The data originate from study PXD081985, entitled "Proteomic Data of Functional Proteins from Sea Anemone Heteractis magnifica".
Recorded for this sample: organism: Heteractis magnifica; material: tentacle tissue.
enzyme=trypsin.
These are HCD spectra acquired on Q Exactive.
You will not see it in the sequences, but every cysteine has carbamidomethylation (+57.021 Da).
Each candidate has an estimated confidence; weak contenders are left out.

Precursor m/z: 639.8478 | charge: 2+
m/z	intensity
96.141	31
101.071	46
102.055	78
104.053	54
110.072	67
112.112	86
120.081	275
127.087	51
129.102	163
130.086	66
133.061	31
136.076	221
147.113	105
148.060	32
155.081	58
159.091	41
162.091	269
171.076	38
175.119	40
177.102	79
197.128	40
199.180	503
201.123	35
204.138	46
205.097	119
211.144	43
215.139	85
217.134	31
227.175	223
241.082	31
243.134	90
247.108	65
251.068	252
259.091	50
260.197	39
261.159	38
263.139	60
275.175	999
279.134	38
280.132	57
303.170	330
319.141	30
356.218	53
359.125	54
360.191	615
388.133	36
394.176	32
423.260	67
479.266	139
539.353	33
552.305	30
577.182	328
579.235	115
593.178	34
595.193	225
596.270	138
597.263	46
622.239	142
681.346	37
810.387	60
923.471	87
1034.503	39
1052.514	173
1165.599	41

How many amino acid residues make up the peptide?
Peptide length = 10 residues.

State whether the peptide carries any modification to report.
Nope.

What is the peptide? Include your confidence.
ILELEEEYIK
Est. probability: 0.99

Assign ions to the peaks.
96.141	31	none
101.071	46	none
102.055	78	imm E
104.053	54	none
110.072	67	none
112.112	86	none
120.081	275	none
127.087	51	none
129.102	163	y1-H2O
130.086	66	y1-NH3
133.061	31	none
136.076	221	imm Y
147.113	105	y1
148.060	32	none
155.081	58	none
159.091	41	none
162.091	269	none
171.076	38	none
175.119	40	none
177.102	79	none
197.128	40	none
199.180	503	a2
201.123	35	none
204.138	46	none
205.097	119	none
211.144	43	none
215.139	85	none
217.134	31	none
227.175	223	b2
241.082	31	none
243.134	90	none
247.108	65	none
251.068	252	none
259.091	50	none
260.197	39	y2
261.159	38	none
263.139	60	none
275.175	999	none
279.134	38	none
280.132	57	none
303.170	330	none
319.141	30	none
356.218	53	b3
359.125	54	none
360.191	615	none
388.133	36	internal EEE
394.176	32	none
423.260	67	y3
479.266	139	none
539.353	33	none
552.305	30	y4
577.182	328	none
579.235	115	none
593.178	34	none
595.193	225	none
596.270	138	none
597.263	46	none
622.239	142	none
681.346	37	y5
810.387	60	y6
923.471	87	y7
1034.503	39	y8-H2O
1052.514	173	y8
1165.599	41	y9